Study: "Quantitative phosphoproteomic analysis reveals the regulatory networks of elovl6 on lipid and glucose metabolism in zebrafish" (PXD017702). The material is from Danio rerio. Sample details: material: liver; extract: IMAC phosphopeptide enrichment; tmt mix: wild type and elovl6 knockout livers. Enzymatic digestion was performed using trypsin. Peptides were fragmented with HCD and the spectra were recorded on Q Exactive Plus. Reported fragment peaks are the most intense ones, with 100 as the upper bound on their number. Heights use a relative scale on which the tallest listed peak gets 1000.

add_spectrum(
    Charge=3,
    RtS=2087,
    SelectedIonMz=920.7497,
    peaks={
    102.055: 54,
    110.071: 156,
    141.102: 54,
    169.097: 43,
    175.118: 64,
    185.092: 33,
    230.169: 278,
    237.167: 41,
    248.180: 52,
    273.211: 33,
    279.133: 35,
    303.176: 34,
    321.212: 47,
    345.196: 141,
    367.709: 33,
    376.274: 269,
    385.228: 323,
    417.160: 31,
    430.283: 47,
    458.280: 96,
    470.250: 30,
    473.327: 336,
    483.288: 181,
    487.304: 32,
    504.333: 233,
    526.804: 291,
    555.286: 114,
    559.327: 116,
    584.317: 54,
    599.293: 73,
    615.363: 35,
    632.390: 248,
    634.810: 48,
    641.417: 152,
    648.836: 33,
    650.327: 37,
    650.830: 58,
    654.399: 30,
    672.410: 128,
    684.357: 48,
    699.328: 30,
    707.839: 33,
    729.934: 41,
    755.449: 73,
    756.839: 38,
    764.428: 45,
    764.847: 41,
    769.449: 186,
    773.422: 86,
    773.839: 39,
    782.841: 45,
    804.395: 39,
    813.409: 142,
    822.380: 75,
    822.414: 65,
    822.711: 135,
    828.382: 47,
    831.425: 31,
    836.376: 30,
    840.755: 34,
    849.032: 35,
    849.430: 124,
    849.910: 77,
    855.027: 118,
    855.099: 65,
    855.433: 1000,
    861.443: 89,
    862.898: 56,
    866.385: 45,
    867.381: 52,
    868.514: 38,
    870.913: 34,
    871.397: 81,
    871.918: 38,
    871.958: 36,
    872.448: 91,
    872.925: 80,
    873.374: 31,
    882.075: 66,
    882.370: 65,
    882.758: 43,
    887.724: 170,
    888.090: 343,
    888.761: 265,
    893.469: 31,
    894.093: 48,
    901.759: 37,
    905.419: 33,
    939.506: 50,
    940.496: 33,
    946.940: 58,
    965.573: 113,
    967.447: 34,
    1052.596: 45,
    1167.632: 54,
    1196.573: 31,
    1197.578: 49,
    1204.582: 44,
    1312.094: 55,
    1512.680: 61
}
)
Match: [TMT6plex]-DITLT[Phospho]S[Phospho]DEEAEDSPVHQQK[TMT6plex]
Chance of being right: 0.99
Monoisotopic mass: 2759.2346 Da
Share of listed intensity explained: 41%
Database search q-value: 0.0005
Protein match: Rab-like protein 6 isoform X1 (rabl6a, A0AC58JND4)
Location: 500-518
Order taken from the database: T5-S6, D7-E9
Interpreted peaks: 376.274: y1, 504.333: y2, 632.390: y3, 769.449: y4, 385.228: y4²⁺, 868.514: y5, 965.573: y6, 483.288: y6²⁺, 1052.596: y7, 526.804: y7²⁺, 1167.632: y8, 584.317: y8²⁺, 648.836: y9²⁺, 684.357: y10²⁺, 870.913: y13²⁺, 345.196: b1, 458.280: b2, 559.327: b3, 672.410: b4, 487.304: y2-NH3, 615.363: y3-NH3, 804.395: y12-H2O²⁺, 905.419: y14-H3PO4²⁺, 654.399: b4-H2O, 755.449: b5-H3PO4, 430.283: a2, 888.090: prec-H3PO4³⁺, 102.055: Imm-E, 110.071: Imm-H, 230.169: tag ion